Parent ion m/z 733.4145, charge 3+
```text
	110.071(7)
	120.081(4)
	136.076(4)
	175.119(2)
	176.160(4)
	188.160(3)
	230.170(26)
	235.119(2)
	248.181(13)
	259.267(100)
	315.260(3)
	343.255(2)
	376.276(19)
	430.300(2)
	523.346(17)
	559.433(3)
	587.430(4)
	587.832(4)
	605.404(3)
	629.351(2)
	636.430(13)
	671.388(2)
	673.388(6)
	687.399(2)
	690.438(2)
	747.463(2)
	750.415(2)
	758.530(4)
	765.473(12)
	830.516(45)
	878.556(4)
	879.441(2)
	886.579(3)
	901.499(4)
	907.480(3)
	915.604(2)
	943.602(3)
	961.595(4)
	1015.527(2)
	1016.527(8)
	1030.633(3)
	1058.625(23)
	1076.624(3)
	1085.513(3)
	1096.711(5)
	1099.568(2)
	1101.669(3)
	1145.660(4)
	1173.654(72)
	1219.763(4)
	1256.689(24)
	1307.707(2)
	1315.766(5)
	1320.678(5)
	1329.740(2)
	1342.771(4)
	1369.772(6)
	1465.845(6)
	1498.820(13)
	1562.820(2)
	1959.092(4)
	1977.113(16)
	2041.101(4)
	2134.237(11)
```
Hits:
  (tmt)-K(tmt)QDIDDM(ox)IELFK(tmt) | 99%
Modified residues: a TMT 6/10/11-plex tag on the N-terminus, a TMT 6/10/11-plex tag on K1, oxidation on M7 and a TMT 6/10/11-plex tag on K12 | Monoisotopic mass: 2197.2273 Da | Cleavages seen: 10 of 11 | Protein: AB hydrolase superfamily protein YisY (yisY, O06734) | Position in protein: 139-150 | Organism: Bacillus subtilis | Neutral mass: 2197.222 Da | Stretches of unproven order: Q2-D3
Peak identities: Imm-F 120.081; whole tag 230.170; y1 376.276; y2 523.346; a1 559.433; b1 587.430; y3 636.430; y4-H2O 747.463; y4 765.473; b3 830.516; y5 878.556; a4 915.604; b4 943.602; y6-CH4SO 961.595; a5 1030.633; b5 1058.625; y7-CH4SO 1076.624; a6 1145.660; b6 1173.654; b7-CH4SO 1256.689; b8-CH4SO 1369.772; b9-CH4SO 1498.820; b9 1562.820

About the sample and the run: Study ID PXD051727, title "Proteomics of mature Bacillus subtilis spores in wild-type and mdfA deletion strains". Organism: Bacillus subtilis PY79. Conditions of this sample: strain: PY79; material: mature spores; extract: high pH reversed-phase peptide fraction; fraction: 5. enzyme=trypsin. Tandem mass spectra were obtained on Orbitrap Fusion.